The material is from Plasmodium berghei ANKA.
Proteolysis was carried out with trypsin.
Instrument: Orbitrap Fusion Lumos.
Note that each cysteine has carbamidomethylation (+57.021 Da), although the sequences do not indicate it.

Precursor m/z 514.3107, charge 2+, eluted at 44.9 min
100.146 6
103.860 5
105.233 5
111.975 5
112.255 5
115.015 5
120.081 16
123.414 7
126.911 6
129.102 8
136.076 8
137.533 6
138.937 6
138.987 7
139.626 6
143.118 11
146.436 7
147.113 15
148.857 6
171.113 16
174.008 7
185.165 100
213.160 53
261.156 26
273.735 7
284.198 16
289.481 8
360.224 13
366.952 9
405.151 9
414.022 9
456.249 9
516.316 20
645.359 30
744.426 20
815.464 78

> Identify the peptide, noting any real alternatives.
LVAVEGVVNK
Certainty: 99%

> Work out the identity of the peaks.
147.113 = y1, 261.156 = y2, 360.224 = y3, 516.316 = y5, 645.359 = y6, 744.426 = y7, 815.464 = y8, 213.160 = b2, 284.198 = b3, 129.102 = y1-H2O, 185.165 = a2, 143.118 = int(VA-CO), 171.113 = int(VA)

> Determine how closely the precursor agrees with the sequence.
Referenced to the computed m/z of 514.3109, the error is -0.5 ppm.

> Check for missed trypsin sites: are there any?
No, none.

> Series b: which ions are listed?
b2 and b3.

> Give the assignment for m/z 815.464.
Ion y8 is the peak at m/z 815.464: the last 8 residues (AVEGVVNK), charge 1+.